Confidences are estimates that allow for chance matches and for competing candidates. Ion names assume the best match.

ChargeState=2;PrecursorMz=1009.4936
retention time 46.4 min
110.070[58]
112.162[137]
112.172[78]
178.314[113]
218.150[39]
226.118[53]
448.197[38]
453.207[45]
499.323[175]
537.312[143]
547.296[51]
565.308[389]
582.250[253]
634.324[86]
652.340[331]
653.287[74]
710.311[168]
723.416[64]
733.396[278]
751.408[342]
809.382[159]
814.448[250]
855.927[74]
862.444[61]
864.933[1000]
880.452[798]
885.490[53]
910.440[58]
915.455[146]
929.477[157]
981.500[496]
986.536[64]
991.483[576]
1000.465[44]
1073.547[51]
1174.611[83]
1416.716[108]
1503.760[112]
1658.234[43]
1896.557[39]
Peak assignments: y2 218.150, internal PGA 226.118, y5 499.323, y8 814.448, y19-H2O^2 855.927, y19^2 864.933, y9 885.490, y20^2 915.455, y10 986.536, y12 1174.611, y15 1416.716, y16 1503.760
Peptide: STTPGASGGQTSTAPSMPALAK - 99%
Mods: none
Calculated monoisotopic mass: 2016.9786 Da
Precursor error: -3.0 ppm
Backbone bonds with an ion: 10 of 21
Measured neutral mass: 2016.973 Da
Residues whose order the peaks leave open: S1-T2, P4-A6, G8-Q10, T11-S12, P15-M17, P18-L20, A21-K22

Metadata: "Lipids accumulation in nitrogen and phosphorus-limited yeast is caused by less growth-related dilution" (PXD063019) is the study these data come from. Species in the dataset: Yarrowia lipolytica and Rhodotorula toruloides. The sample was digested using trypsin. The fragmentation method was HCD.